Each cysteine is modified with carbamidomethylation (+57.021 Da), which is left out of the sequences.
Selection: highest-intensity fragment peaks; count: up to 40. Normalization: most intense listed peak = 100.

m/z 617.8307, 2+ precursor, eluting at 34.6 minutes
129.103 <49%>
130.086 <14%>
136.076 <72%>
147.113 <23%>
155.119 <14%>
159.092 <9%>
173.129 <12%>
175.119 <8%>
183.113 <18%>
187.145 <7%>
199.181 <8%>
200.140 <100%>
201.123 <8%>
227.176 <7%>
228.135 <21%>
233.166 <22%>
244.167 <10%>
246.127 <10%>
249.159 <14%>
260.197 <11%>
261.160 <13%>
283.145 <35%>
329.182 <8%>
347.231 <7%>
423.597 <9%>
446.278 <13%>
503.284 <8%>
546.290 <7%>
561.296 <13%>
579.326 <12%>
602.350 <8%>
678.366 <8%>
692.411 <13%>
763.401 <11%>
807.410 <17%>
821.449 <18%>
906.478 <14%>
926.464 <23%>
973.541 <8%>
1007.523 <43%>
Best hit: NITVETMWLK
Probability: 99%
Bonds covered: 7 of 9
Measured neutral mass: 1233.647 Da
Order taken from the database: N1-I2, T6-M7
What each peak is:
129.103: y1-H2O
130.086: y1-NH3
147.113: y1
159.092: W immonium
200.140: a2
228.135: b2
260.197: y2
329.182: b3
446.278: y3
678.366: y5
807.410: y6
906.478: y7
1007.523: y8

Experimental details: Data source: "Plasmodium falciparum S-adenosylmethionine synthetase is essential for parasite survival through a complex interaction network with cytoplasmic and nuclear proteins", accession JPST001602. Sample details: organism: Plasmodium falciparum; strain: NF54; extract: streptavidin pull-down of biotinylated proteins; method: nanoLC-MS/MS Orbitrap Exploris 480 DDA positive mode. Proteins were cut into peptides with trypsin. The method of fragmentation was HCD.